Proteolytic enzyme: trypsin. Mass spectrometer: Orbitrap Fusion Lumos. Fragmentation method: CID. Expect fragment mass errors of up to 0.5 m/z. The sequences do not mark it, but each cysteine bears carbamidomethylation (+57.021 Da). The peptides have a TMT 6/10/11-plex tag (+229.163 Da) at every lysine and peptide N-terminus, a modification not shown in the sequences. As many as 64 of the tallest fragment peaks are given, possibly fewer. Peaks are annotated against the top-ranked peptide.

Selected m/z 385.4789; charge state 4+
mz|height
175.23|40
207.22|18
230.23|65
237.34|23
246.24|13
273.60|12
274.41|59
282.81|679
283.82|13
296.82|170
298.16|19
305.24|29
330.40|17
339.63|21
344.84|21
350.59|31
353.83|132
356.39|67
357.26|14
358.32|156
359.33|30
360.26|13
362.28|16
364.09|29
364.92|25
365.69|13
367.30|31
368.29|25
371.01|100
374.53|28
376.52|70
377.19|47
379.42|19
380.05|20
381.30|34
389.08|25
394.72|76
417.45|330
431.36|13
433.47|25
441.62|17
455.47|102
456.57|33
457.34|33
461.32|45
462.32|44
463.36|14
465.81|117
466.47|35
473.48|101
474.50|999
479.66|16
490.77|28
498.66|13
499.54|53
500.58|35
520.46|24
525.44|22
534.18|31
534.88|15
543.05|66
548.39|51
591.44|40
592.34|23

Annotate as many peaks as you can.
- y1 +K, 376.52
- y2 +P, 473.48
- y5++ +GFR, 417.45
- y6++ +N, 474.50
- b1 +Q, 358.32
- b3++ +PH, 296.82
- b4++ +N, 353.83
- b2 or y2-H2O, 455.47

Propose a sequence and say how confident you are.
QPHNGFRPK (99%)

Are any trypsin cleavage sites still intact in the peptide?
Zero missed sites.

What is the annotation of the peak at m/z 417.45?
At m/z 417.45 the ion is y5++, which denotes the last 5 residues (GFRPK), charge 2+.